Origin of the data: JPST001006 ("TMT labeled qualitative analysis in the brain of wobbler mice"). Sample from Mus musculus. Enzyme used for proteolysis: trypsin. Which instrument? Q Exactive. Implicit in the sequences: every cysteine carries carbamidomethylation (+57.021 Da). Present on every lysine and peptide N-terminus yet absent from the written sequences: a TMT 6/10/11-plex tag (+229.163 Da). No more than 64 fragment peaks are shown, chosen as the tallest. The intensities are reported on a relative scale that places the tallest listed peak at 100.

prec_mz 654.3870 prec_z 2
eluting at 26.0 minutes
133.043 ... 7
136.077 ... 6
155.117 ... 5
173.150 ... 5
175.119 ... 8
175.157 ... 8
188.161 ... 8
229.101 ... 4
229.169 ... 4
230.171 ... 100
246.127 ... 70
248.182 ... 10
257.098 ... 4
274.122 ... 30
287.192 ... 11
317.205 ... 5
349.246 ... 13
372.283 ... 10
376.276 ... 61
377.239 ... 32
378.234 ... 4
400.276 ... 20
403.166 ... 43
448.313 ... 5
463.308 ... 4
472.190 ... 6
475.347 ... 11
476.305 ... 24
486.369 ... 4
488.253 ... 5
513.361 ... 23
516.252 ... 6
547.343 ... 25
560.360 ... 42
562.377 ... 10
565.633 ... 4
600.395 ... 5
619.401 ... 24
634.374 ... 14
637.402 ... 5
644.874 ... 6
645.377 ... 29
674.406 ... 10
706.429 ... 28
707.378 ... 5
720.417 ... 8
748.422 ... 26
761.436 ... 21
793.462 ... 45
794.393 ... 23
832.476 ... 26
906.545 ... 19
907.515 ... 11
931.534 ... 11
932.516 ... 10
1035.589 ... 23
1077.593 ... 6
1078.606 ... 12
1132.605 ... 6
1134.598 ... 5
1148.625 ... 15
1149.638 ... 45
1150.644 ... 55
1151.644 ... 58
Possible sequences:
  FVASNPSK [99%]
Modified residues: only the fixed ones
Chemical formula: C54[13C]8H100N12[15N]2O16
Matched intensity: 38%
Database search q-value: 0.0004
Source protein: Sodium channel protein type 8 subunit alpha (Scn8a, Q9WTU3)
Protein positions: 1871-1878
Ion assignments: 230.171 (cleaved tag) | 349.246 (a1) | 376.276 (y1) | 377.239 (b1) | 448.313 (a2) | 463.308 (y2) | 476.305 (b2) | 547.343 (b3) | 560.360 (y3) | 634.374 (b4) | 645.377 (precursor-H2O++) | 674.406 (y4) | 748.422 (b5) | 761.436 (y5) | 832.476 (y6) | 931.534 (y7) | 932.516 (b7)